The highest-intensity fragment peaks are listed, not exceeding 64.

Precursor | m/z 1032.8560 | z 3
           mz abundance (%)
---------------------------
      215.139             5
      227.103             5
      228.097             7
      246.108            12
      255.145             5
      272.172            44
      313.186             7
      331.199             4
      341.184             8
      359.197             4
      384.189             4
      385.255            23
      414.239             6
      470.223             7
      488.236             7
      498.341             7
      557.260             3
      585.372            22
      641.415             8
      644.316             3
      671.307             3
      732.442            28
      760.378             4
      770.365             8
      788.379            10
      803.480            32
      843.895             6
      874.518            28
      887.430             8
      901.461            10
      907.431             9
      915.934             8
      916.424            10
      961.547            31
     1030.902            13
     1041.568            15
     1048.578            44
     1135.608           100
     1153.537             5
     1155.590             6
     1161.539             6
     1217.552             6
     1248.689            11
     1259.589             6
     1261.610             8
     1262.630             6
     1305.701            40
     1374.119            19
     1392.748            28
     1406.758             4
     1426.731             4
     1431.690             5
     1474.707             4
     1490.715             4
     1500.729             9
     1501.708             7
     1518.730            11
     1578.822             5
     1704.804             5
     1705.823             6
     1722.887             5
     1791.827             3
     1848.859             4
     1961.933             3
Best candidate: SGTIESGGVLKTEDGSWSGISSSAAFSIIPR 99%
PTMs: none
Error: +1.6 ppm
Explained intensity: 79%
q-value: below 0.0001
Taxon: Mus musculus
Measured neutral mass: 3095.546 Da
Residues the ladder does not order: S1-T3, S6-V9, K11-D14, P30-R31
Peak annotations: 272.172 y2 | 385.255 y3 | 498.341 y4 | 585.372 y5 | 732.442 y6 | 803.480 y7 | 874.518 y8 | 961.547 y9 | 1048.578 y10 | 1135.608 y11 | 1248.689 y12 | 1305.701 y13 | 1392.748 y14 | 1578.822 y15 | 1722.887 y17 | 246.108 b3 | 359.197 b4 | 488.236 b5 | 788.379 b9 | 901.461 b10 | 1431.690 b15 | 1518.730 b16 | 1704.804 b17 | 1791.827 b18 | 1848.859 b19 | 1961.933 b20 | 255.145 y2-NH3 | 228.097 b3-H2O | 341.184 b4-H2O | 470.223 b5-H2O | 557.260 b6-H2O | 671.307 b8-H2O | 770.365 b9-H2O | 1500.729 b16-H2O | 1501.708 b16-NH3 | 843.895 b17-H2O(2+) | 915.934 b19-H2O(2+) | 916.424 b19-NH3(2+) | 331.199 a4 | 760.378 a9 | 215.139 internal TI

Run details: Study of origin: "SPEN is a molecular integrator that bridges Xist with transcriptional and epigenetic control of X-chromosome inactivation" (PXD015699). The sample derives from Mus musculus. Sample conditions: material: nuclear extract; extract: GFP-trap immunoprecipitate. The proteins underwent trypsin digestion. Instrument: Q Exactive HF-X; fragmentation: HCD.